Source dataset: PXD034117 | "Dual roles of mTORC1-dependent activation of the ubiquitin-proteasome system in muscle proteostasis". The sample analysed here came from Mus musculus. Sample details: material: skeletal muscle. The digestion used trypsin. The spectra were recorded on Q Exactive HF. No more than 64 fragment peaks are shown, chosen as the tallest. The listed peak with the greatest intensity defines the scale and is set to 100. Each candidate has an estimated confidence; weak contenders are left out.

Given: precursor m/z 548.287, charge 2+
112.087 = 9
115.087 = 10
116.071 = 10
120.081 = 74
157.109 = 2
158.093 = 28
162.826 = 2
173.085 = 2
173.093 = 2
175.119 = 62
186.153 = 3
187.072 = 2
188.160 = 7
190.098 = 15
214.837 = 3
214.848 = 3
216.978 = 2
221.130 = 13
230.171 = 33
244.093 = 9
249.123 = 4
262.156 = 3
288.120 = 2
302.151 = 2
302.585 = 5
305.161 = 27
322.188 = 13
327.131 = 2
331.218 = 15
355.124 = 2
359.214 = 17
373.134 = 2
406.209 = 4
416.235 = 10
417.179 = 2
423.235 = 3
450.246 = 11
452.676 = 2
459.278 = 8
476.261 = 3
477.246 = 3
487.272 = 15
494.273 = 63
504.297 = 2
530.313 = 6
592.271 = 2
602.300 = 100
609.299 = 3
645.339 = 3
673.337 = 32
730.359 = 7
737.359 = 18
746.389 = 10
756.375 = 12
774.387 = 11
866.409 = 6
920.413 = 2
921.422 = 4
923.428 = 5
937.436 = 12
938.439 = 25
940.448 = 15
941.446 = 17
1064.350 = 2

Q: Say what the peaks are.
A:
ion	m/z
y1 +R	175.119
y2 +F	322.188
y3 +T	423.235
y4 +A	494.273
y5 +D	609.299
y7 +GA	737.359
b1 +[+229.1629]-E	359.214
b2 +G	416.235
b3 +A	487.272
b4 +D	602.300
b5 +A	673.337
b6 +T	774.387
y1-H2O	157.109
y1-NH3	158.093
y2-NH3	305.161
y3-NH3	406.209
y4-H2O	476.261
y4-NH3	477.246
y5-NH3	592.271
b6-H2O	756.375
a1	331.218
a3	459.278
a5	645.339
a6	746.389
AT internal	173.093
AD internal	187.072
TF-CO internal	221.130
GAD internal	244.093
TF internal	249.123
DAT internal	288.120
R-NH3 immonium	112.087
F immonium	120.081
tag ion	230.171

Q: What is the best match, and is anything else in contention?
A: [+229.1629]-EGADATFR, probability 0.99

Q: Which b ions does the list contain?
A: b1, b2, b3, b4, b5 and b6.